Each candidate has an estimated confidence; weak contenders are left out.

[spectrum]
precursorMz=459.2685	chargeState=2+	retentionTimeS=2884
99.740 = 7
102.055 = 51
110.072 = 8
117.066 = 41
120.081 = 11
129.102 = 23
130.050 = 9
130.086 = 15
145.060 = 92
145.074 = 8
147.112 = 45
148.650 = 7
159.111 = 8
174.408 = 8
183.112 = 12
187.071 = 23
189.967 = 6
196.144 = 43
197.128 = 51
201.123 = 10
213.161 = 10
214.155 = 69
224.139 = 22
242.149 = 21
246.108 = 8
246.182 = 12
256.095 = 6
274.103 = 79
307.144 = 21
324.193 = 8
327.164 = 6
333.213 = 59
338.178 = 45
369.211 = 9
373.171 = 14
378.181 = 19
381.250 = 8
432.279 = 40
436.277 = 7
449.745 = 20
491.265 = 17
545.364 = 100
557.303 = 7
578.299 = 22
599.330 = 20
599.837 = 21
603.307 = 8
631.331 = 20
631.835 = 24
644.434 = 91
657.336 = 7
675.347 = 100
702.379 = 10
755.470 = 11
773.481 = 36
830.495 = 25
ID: SGEVLVSVK
Match probability: 0.99
PTMs: none | Formula: C40H72N10O14 | Monoisotopic mass: 916.5229 Da | Mass error: -0.5 ppm | Matched intensity: 53% | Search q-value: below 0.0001 | Neutral mass: 916.522 Da
Fragment ions: imm(E) 102.055; a_2 117.066; y_1-H2O 129.102; y_1-NH3 130.086; b_2 145.060; y_1 147.112; int. GE 187.071; int. VL 213.161; a_3 246.108; y_2 246.182; b_3-H2O 256.095; b_3 274.103; y_3 333.213; b_4 373.171; y_4 432.279; y_5 545.364; y_6 644.434; y_7-H2O 755.470; y_7 773.481; y_8 830.495

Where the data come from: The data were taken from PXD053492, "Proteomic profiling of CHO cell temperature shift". Taxon: Cricetulus griseus. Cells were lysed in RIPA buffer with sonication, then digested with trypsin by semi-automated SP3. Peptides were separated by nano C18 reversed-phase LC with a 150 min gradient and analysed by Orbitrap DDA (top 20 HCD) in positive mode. Protease for the digest: trypsin. Instrument: Orbitrap Eclipse, HCD.